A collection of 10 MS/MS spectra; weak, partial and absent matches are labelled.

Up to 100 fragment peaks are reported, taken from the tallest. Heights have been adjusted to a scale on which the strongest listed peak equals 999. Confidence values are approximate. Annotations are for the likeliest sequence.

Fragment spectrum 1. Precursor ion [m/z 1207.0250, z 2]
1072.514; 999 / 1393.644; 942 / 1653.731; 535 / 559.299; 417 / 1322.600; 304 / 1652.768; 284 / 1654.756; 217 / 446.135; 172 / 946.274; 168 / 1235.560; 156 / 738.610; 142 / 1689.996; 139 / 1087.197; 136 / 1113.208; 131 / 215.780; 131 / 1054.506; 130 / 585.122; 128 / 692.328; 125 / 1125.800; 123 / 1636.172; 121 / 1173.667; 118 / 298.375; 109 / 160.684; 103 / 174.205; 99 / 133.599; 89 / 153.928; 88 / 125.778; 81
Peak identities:
ion	m/z
y4	559.299
y9	1072.514
y10 +Y	1235.560
y11 +S	1322.600
y12 +A	1393.644
y14 +C(cam)V	1652.768
y9-18	1054.506
b4-18	446.135
Peptide: DTSC(cam)PSIC(cam)VASYPTEADTPWR (high)

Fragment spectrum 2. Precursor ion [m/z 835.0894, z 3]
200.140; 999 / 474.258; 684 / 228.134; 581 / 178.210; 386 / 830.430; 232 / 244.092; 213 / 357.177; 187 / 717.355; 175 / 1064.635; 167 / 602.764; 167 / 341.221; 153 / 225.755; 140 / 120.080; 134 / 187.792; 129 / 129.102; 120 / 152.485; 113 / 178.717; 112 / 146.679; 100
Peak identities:
ion	m/z
y4	474.258
y6 +NE	717.355
y7 +I	830.430
b2 +NL	228.134
b3 +I	341.221
y1-18	129.102
a2	200.140
internal NE	244.092
internal INE	357.177
Imm-F	120.080
Peptide: NLINEIINKDEFETINEPETK (high)

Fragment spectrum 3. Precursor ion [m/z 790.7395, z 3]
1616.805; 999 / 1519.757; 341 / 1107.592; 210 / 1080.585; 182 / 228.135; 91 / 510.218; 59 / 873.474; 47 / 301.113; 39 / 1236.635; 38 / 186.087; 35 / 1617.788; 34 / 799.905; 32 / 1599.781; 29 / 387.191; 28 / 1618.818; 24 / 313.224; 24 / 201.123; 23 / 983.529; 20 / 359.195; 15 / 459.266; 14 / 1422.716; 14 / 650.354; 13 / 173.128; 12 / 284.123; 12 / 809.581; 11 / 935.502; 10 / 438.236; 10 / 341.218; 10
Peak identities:
ion	m/z
y4	459.266
y8	873.474
y10 +PH	1107.592
y11 +E	1236.635
y13 +GE	1422.716
y14 +P	1519.757
y15 +P	1616.805
b3 +GGL	228.135
b4 +I	341.218
y15-17	1599.781
y15-18^2+	799.905
b5-17	438.236
a4	313.224
internal NA	186.087
internal PGE	284.123
internal NAD	301.113
internal PPGEE	510.218
Peptide: GGLINADLPPGEEPHITAEVANR (high)

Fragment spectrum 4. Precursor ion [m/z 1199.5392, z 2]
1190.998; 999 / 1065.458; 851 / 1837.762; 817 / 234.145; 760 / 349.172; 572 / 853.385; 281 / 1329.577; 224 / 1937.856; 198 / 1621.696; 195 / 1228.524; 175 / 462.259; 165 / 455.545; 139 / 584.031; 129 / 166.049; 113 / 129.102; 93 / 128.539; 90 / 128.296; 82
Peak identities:
ion	m/z
y2 +SK	234.145
y3 +D	349.172
y4 +L	462.259
b7	853.385
b9 +PD	1065.458
b10 +Y	1228.524
b11 +T	1329.577
b13 +YE	1621.696
b15 +TD	1837.762
y1-18	129.102
Peptide: (pyro)-QNLDRNEPDYTYETDVLDSK (high)

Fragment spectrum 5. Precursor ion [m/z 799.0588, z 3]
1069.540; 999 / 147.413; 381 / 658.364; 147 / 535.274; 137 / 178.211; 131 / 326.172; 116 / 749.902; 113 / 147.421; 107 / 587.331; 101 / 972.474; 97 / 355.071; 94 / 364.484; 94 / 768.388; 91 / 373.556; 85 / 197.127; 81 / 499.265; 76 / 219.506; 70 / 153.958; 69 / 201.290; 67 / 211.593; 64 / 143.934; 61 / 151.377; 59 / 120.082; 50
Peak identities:
ion	m/z
y7	587.331
y8 +A	658.364
y11 +GEQ	972.474
y12^2+ +P	535.274
b4	499.265
b10	1069.540
Peptide: AIQWAIDEAAEGAPGEQAAGGGAVR (high)

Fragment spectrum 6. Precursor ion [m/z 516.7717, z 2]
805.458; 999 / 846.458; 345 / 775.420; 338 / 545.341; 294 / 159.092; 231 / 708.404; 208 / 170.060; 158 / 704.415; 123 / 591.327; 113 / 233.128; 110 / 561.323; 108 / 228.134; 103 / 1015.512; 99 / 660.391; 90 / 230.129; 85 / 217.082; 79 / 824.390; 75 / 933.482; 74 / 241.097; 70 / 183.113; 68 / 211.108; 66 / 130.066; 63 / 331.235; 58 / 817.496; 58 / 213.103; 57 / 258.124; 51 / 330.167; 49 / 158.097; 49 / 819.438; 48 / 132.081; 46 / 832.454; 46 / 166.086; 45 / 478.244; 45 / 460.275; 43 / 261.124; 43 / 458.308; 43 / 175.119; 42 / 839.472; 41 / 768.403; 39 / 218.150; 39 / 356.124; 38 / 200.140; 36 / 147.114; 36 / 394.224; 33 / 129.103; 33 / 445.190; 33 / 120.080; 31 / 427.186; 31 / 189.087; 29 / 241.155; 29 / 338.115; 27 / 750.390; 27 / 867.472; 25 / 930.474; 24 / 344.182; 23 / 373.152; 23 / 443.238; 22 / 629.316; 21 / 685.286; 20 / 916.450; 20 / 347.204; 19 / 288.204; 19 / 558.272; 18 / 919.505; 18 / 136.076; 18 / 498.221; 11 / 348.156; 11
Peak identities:
ion	m/z
y1 +K	147.114
y2 +A	218.150
y3 +L	331.235
y4 +E	460.275
y5 +T	561.323
y6 +V	660.391
y7 +D	775.420
y8 +A	846.458
b2 +WA	258.124
b3 +D	373.152
y1-18	129.103
y2-18	200.140
a2	230.129
internal VTE	330.167
internal TEL	344.182
Imm-W	159.092
Peptide: WADVTELAK (very high)

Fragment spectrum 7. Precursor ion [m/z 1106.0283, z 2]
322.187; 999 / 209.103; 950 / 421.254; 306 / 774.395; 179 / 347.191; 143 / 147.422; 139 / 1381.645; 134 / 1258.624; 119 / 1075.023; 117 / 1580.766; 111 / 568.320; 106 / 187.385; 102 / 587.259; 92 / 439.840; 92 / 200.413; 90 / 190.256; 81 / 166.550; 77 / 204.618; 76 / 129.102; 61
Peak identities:
ion	m/z
y3 +AEK	347.191
y7	774.395
y12	1381.645
b2 +AH	209.103
b3 +L	322.187
b4 +V	421.254
b5 +F	568.320
y1-18	129.102
y5-17	587.259
b11-64	1258.624
Peptide: AHLVFDM(ox)HQQVDGLQEAEK (high)

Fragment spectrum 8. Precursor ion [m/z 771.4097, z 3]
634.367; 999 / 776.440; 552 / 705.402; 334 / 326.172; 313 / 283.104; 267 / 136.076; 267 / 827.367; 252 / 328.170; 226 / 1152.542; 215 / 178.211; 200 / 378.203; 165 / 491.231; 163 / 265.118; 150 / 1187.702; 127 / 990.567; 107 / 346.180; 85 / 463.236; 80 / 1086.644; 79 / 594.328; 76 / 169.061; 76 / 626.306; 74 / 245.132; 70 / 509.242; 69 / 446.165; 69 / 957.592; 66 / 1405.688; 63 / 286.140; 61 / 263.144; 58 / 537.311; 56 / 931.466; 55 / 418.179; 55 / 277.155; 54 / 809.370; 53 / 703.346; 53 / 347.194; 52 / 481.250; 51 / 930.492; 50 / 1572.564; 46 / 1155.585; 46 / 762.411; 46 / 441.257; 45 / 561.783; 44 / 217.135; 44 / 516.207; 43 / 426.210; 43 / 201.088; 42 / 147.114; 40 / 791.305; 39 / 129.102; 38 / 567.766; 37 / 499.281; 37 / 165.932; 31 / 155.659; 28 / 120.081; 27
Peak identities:
ion	m/z
y5	537.311
y6 +P	634.367
y7 +A	705.402
y8 +A	776.440
y10 +TI	990.567
b4	328.170
b8	827.367
b11 +PLD	1152.542
b12^2+ +V	626.306
b8-18	809.370
b11-18^2+	567.766
b14-18	1405.688
b14-18^2+	703.346
internal DVA	286.140
internal PLD	326.172
Peptide: GGRGPWSEPLDVATIAAPPPAPR (high)

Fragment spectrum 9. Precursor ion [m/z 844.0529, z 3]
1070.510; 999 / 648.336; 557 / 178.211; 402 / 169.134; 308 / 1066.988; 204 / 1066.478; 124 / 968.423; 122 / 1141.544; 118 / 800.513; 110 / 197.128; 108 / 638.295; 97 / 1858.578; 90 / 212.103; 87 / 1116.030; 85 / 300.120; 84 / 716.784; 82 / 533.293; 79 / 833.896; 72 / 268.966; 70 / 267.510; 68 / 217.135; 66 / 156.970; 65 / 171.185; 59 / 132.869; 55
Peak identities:
ion	m/z
y5	638.295
y8 +SDQ	968.423
y18^2+	1066.478
y19^2+ +V	1116.030
b3 +SDP	300.120
y18^2+ 13C	1066.988
Peptide: SDPVVSYRETVAEESDQMC(cam)LSK (low)

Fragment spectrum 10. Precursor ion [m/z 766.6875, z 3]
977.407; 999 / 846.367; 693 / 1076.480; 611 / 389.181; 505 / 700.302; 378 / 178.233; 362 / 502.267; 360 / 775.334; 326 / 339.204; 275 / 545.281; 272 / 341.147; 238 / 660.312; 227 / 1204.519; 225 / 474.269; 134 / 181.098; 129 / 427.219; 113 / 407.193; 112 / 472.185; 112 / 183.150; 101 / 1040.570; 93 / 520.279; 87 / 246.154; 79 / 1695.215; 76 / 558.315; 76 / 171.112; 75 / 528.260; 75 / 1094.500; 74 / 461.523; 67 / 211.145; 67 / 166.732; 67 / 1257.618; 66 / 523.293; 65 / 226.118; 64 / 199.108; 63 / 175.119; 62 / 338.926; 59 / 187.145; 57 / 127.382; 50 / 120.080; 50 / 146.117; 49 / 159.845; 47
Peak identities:
ion	m/z
y1 +R	175.119
y4 +QQN	545.281
y5 +D	660.312
y6 +D	775.334
y7 +A	846.367
y8 +M	977.407
y9 +V	1076.480
y10 +Q	1204.519
b6	700.302
b10	1094.500
y4-17	528.260
internal PI-28	183.150
internal PI	211.145
internal PIQ	339.204
internal PDQ	341.147
internal PDQM	472.185
Peptide: LDPDQMPSPIQVMADDQQNR (high)

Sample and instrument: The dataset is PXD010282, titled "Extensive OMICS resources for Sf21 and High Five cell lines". Species in the dataset: Spodoptera frugiperda and Trichoplusia ni. Digestion: trypsin. Charge deconvolution was applied to those fragments whose charge was readable.